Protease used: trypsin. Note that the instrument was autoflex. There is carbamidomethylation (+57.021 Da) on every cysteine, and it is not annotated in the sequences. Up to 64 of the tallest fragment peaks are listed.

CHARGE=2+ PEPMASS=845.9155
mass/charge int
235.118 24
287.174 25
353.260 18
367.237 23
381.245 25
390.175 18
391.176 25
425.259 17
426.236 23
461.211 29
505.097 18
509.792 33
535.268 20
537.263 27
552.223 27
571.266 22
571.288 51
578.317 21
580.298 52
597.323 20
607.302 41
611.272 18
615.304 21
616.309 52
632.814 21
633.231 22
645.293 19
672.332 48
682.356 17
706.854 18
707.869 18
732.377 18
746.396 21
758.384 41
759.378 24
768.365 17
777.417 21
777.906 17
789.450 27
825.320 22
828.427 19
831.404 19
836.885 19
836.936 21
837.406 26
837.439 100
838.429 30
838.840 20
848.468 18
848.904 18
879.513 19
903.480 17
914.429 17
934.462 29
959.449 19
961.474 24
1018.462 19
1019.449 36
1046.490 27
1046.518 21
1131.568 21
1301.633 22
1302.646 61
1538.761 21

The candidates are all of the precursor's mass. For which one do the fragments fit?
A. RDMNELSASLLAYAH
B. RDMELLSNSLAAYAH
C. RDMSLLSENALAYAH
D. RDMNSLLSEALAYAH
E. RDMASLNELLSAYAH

Answer: B
b and y ions matched: 4 for A, 11 for B, 6 for C, 5 for D and 4 for E.

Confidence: confident
Annotated peaks: 390.175 -> y3; 461.211 -> y4; 571.288 -> b10-H2O(2+); 580.298 -> b10(2+); 607.302 -> b11-NH3(2+); 645.293 -> b5; 732.377 -> y7; 758.384 -> b6; 759.378 -> b14-H2O(2+); 768.365 -> b14(2+); 837.406 -> precursor-NH3(2+); 959.449 -> b8; 1046.490 -> b9; 1046.518 -> y10; 1301.633 -> b12